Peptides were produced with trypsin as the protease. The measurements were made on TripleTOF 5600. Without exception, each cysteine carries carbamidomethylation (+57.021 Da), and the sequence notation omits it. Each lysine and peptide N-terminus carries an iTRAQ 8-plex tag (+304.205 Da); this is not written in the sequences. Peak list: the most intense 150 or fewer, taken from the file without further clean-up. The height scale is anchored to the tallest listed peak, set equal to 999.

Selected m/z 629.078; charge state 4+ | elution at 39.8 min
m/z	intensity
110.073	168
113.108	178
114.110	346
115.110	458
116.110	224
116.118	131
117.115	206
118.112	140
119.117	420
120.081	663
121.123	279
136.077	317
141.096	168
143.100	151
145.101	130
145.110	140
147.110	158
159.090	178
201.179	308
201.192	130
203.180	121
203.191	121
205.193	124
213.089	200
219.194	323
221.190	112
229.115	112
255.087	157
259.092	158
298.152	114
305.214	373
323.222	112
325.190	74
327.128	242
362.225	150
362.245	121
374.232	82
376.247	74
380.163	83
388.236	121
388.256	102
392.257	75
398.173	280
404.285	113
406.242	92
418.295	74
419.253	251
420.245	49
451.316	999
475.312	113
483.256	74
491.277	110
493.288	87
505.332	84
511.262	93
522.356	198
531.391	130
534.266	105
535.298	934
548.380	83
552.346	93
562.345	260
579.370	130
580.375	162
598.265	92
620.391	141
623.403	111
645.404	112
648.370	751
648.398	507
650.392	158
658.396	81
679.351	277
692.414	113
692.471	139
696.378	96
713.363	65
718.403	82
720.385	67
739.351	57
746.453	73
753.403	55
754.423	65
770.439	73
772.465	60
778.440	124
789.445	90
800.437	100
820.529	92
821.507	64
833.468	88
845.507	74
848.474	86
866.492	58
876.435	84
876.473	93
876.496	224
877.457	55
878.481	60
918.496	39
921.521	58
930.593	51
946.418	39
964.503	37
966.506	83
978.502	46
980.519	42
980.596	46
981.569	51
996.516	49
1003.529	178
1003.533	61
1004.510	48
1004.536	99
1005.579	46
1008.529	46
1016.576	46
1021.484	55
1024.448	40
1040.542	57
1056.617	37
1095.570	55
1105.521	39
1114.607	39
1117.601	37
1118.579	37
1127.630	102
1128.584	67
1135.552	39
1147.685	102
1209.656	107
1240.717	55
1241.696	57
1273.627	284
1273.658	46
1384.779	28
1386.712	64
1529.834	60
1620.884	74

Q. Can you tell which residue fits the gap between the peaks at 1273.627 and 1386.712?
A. The gap is 113.085, which matches leucine or isoleucine (L/I), residue mass 113.084.

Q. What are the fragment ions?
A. 451.316 y(1)+, 579.370 y(2)+, 692.471 y(3)+, 820.529 y(5)+, 1127.630 y(7)+, 1240.717 y(8)+, 535.298 b(2)+, 648.370 b(3)+, 876.473 b(5)+, 1273.627 b(9)+, 1386.712 b(10)+, 562.345 y(2)-NH3+, 746.453 y(4)-NH3+, 876.435 y(13)-NH3++, 620.391 a(3)+, 848.474 a(5)+, 327.128 PDN internal, 113.108 reporter, 114.110 reporter, 115.110 reporter, 116.110 reporter, 116.118 reporter, 117.115 reporter, 118.112 reporter, 119.117 reporter

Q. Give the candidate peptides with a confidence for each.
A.
* TELPMPDNALFCGALQK, probability 0.99